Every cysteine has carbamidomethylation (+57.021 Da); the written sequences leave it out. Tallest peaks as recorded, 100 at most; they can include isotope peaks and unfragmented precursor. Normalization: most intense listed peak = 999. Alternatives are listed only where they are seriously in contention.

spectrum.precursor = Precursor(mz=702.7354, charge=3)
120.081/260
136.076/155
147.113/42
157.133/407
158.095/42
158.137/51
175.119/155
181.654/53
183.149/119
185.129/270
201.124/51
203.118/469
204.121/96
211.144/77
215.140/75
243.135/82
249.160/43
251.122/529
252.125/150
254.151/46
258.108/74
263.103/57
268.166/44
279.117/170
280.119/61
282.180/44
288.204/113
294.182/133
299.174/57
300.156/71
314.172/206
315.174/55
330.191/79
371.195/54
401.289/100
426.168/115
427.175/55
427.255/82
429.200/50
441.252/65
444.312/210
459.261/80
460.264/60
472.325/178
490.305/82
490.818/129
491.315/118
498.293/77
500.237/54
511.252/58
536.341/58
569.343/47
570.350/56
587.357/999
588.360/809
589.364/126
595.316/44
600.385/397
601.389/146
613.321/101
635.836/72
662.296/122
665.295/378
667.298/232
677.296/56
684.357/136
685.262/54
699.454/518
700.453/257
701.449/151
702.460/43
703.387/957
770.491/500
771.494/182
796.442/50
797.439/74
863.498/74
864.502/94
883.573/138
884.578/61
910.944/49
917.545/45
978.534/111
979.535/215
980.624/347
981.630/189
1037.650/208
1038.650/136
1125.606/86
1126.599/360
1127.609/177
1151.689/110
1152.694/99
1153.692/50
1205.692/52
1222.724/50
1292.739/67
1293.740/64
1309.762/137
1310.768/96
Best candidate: ALELADAISANGPLAVQAILR
Confidence: very strong, 99%
Close rivals: none
Modified residues: none
Elemental formula: C93H160N26O29
Monoisotopic mass: 2105.1845 Da
Precursor error: -0.0 ppm
Intensity explained: 43%
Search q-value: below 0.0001
Source protein: Enoyl-CoA hydratase EchA19 (echA19, O53561)
Position in protein: 198-218
Observed mass: 2105.184 Da
Fragment annotation:
a2	157.133
y1-NH3	158.095
a2 iso1	158.137
y1	175.119
b2	185.129
int(ADA)	258.108
int(GPL)	268.166
int(PLA)	282.180
y2	288.204
int(AVQ)	299.174
int(LAD)	300.156
b3	314.172
b3 iso1	315.174
int(LADA)	371.195
y3	401.289
b4	427.255
int(ELAD)	429.200
y4	472.325
y9++	490.818
y9++ iso1	491.315
b5	498.293
b6-H2O	595.316
y5	600.385
y5 iso1	601.389
b6	613.321
b7	684.357
y6	699.454
y6 iso1	700.453
y7	770.491
y7 iso1	771.494
y16-NH3++	796.442
b8	797.439
y8	883.573
y8 iso1	884.578
y9	980.624
y9 iso1	981.630
y10	1037.650
y10 iso1	1038.650
y11	1151.689
y11 iso1	1152.694
y11 iso2	1153.692
y12-NH3	1205.692
y12	1222.724
y13-NH3	1292.739
y13-NH3 iso1	1293.740
y13	1309.762
y13 iso1	1310.768

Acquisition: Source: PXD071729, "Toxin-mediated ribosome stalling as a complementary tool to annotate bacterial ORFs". Sample organism: Mycobacterium tuberculosis H37Rv. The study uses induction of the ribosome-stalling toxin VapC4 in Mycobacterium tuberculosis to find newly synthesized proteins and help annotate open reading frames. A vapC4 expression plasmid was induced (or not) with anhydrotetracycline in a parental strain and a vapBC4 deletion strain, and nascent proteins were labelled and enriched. For digestion, trypsin was used. MS instrument: Orbitrap Eclipse.